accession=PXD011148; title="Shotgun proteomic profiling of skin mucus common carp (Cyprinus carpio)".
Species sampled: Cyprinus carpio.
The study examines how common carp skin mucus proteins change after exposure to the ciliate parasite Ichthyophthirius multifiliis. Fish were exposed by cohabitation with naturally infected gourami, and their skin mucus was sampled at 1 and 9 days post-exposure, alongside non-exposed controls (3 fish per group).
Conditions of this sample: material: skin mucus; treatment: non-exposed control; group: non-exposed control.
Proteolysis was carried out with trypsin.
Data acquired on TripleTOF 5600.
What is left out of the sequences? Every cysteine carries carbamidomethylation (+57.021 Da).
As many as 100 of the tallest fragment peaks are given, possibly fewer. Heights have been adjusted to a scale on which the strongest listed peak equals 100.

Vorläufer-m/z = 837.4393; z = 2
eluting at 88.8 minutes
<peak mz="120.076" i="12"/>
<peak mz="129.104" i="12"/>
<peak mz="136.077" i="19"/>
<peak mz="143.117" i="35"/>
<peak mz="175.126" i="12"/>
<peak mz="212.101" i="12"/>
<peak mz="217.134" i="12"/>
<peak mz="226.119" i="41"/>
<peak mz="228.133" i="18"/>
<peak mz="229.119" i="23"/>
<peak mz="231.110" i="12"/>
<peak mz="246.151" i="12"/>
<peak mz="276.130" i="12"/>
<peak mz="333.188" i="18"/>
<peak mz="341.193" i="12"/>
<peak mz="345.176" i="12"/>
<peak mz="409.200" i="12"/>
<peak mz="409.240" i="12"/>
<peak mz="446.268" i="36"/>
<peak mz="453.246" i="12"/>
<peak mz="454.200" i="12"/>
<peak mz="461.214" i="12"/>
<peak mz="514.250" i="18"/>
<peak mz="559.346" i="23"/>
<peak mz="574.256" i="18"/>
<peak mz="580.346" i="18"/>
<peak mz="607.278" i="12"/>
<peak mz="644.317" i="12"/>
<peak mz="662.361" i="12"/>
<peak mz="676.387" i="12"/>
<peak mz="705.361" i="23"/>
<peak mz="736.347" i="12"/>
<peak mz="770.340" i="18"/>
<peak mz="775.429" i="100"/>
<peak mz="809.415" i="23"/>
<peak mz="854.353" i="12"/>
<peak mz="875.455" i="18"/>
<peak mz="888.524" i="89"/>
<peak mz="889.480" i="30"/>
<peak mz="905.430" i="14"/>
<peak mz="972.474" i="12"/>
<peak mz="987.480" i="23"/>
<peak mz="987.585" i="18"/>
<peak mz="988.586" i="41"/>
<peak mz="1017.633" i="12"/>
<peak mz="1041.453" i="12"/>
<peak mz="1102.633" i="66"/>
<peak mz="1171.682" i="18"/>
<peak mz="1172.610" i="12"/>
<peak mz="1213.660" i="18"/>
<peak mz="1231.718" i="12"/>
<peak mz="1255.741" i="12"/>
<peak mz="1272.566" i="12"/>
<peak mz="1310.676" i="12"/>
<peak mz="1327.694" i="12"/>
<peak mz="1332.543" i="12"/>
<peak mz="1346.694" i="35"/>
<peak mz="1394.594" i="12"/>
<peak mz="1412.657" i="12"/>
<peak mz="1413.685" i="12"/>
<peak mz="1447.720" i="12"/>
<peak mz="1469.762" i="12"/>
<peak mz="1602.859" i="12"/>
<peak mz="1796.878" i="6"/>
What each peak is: 333.19 = y3 +GTR, 446.27 = y4 +L, 559.35 = y5 +I, 775.43 = y7 +SE, 888.52 = y8 +L, 987.59 = y9 +V, 228.13 = b3 +GLG, 1213.66 = y11-NH3, 1327.69 = y12-H2O, 143.12 = a2
Peptide: GLGTDENVLSEILGTR
Match confidence: probable
Other candidates: nothing close
Mods: none; Calculated mass: 1672.8632 Da; Error: +0.5 ppm; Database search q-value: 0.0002; Measured neutral mass: 1672.864 Da; Residues whose order the peaks leave open: G1-G3, T4-N7, S10-E11, G14-R16